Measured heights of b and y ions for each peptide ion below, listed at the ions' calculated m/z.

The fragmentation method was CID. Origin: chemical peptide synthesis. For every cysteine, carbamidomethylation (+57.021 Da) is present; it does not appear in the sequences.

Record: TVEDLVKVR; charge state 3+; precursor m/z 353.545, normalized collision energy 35
```
479.29/13 y8++
429.76/100 y7++
402.28/2 y3
365.23/2 y6++
307.72/5 y5++
274.19/1 y2
201.12/8 b2
```

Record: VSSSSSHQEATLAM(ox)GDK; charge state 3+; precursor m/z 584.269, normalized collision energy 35
```
826.37/37 y16++
822.40/3 y8
802.85/2 b16++
800.35/1 b8
782.85/100 y15++
751.37/9 y7
739.33/11 y14++
716.82/2 b14++
695.82/8 y13++
652.30/7 y12++
650.32/5 y6
643.30/2 b13++
608.78/2 y11++
607.79/3 b12++
551.24/4 b11++
537.23/12 y5
500.72/7 b10++
466.20/3 y4
465.20/2 b9++
411.70/2 y8++
376.19/2 y7++
325.66/1 y6++
319.16/1 y3
187.11/5 b2
```

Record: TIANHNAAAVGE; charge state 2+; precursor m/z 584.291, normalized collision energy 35
```
1020.52/5 b11
963.50/75 b10
953.44/8 y10
882.41/2 y9
864.43/61 b9
793.40/16 b8
722.36/8 b7
537.28/3 b5
517.26/2 y6
510.76/29 b11++
482.25/100 b10++
477.23/5 y10++
446.22/11 y5
432.72/21 b9++
397.20/1 b8++
375.19/7 y4
304.15/18 y3
215.14/1 b2
205.08/24 y2
```

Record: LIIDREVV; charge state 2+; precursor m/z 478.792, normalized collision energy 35
```
843.49/2 y7
839.50/25 b7
740.43/8 b6
730.41/100 y6
617.33/14 y5
611.39/1 b5
502.30/2 y4
455.29/2 b4
422.25/2 y7++
420.25/39 b7++
370.72/3 b6++
365.71/7 y6++
340.26/4 b3
227.18/34 b2
217.15/2 y2
```

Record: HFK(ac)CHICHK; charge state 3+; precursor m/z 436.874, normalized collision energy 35
```
1025.44/3 b7
865.41/2 b6
752.33/5 b5
694.35/1 y5
615.27/4 b4
586.28/42 y8++
581.76/65 b8++
557.29/10 y4
513.23/23 b7++
512.74/30 y7++
455.24/10 b3
444.20/8 y3
427.69/100 y6++
376.67/17 b5++
347.68/3 y5++
308.14/4 b4++
285.13/11 b2
284.17/10 y2
279.15/3 y4++
228.12/4 b3++
147.11/10 y1
143.07/5 b2++
```

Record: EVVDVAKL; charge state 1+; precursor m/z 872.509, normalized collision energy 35
```
743.47/15 y7
741.41/57 b7
644.40/25 y6
613.32/100 b6
545.33/23 y5
542.28/63 b5
443.21/73 b4
430.30/33 y4
331.23/25 y3
328.19/5 b3
260.20/7 y2
```

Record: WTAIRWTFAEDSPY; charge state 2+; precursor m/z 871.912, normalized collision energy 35
```
1464.69/100 b12
1455.69/9 y12
1384.65/4 y11
1377.66/28 b11
1271.57/12 y10
1262.63/34 b10
1133.59/37 b9
1115.47/12 y9
1062.55/39 b8
929.39/7 y8
915.48/30 b7
828.34/31 y7
814.44/25 b6
781.38/16 b13++
778.87/2 y13++
732.85/18 b12++
728.35/8 y12++
692.83/1 y11++
689.33/5 b11++
681.27/21 y6
631.82/3 b10++
628.36/13 b5
610.24/11 y5
531.78/2 b8++
481.19/5 y4
472.26/2 b4
458.25/1 b7++
366.17/11 y3
359.17/1 b3
288.13/2 b2
279.13/41 y2
```

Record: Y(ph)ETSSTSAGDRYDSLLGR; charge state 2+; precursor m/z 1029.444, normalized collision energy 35
```
1713.66/3 b15
1584.76/2 y15
1513.55/27 b13
1497.73/5 y14
1410.70/1 y13
1398.52/7 b12
1309.65/2 y12
1235.46/10 b11
1151.58/9 y10
1094.56/3 y9
1079.36/7 b10
979.53/37 y8
964.33/9 b9
942.39/4 b17++
913.88/10 b16++
907.31/9 b8
857.34/8 b15++
843.41/68 y16++
836.27/6 b7
823.43/18 y7
800.79/3 b14++
792.88/12 y15++
757.28/6 b13++
749.37/26 y14++
705.85/32 y13++
660.37/13 y6
655.33/17 y12++
648.19/2 b5
618.23/2 b11++
611.81/7 y11++
576.29/4 y10++
561.16/2 b4
547.78/17 y9++
545.34/100 y5
474.13/6 b3
458.31/8 y4
373.08/2 b2
345.22/5 y3
```

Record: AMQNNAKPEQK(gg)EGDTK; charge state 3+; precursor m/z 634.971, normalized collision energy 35
```
1145.54/9 y9
1048.49/2 y8
984.46/1 b9
919.45/2 y7
878.90/1 b15++
850.91/50 y14++
828.38/46 b14++
791.39/6 y6
786.88/64 y13++
758.36/33 b7
742.35/9 b12++
729.86/16 y12++
677.83/3 b11++
672.84/2 y11++
573.28/100 y9++
559.23/2 b5
556.76/16 b10++
549.25/6 y5
524.75/1 y8++
460.23/2 y7++
445.19/3 b4
428.21/5 b8++
420.21/6 y4
379.68/2 b7++
331.14/4 b3
248.16/15 y2
203.08/5 b2
```

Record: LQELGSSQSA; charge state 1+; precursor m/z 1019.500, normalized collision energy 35
```
930.45/83 b9
906.42/5 y9
843.42/100 b8
778.36/65 y8
715.36/40 b7
649.32/59 y7
628.33/31 b6
541.30/15 b5
536.23/30 y6
484.28/12 b4
479.21/4 y5
392.18/4 y4
371.19/14 b3
305.15/4 y3
```

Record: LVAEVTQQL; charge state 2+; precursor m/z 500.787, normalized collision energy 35
```
869.47/24 b8
788.41/5 y7
741.41/14 b7
613.36/10 b6
588.34/14 y5
512.31/62 b5
489.27/81 y4
413.24/29 b4
388.22/100 y3
284.20/10 b3
260.16/14 y2
```